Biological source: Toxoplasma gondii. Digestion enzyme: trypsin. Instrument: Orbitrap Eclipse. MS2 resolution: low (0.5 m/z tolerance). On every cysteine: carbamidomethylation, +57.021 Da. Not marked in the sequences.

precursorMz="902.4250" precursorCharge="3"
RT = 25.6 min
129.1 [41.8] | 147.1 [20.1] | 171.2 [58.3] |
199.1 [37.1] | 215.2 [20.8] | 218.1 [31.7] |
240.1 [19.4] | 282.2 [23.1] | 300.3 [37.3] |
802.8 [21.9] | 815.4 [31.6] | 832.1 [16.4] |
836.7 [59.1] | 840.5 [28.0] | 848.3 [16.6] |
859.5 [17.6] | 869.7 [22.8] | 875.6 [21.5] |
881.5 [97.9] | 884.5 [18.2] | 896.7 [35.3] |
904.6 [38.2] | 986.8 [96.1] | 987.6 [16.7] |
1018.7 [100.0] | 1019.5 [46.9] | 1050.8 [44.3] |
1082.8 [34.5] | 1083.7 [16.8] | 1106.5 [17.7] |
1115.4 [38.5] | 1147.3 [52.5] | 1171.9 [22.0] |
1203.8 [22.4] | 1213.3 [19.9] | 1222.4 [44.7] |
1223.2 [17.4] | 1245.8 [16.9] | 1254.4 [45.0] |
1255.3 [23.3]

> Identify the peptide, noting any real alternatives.
#1 VVTLEKPM[+15.9949]EERQDDDVSQNEEAK | 99%

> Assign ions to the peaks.
- y1, 147.1
- y2, 218.1
- y8, 904.6
- y9, 1019.5
- y14^2, 832.1
- y17^2, 1018.7
- y18^2, 1082.8
- y19^2, 1147.3
- y20^2, 1203.8
- y20^3, 802.8
- y21^2, 1254.4
- y21^3, 836.7
- y22^3, 869.7
- b2, 199.1
- b3, 300.3
- b19^2, 1115.4
- y1-H2O, 129.1
- b3-H2O, 282.2
- b19-H2O^2, 1106.5
- a2, 171.2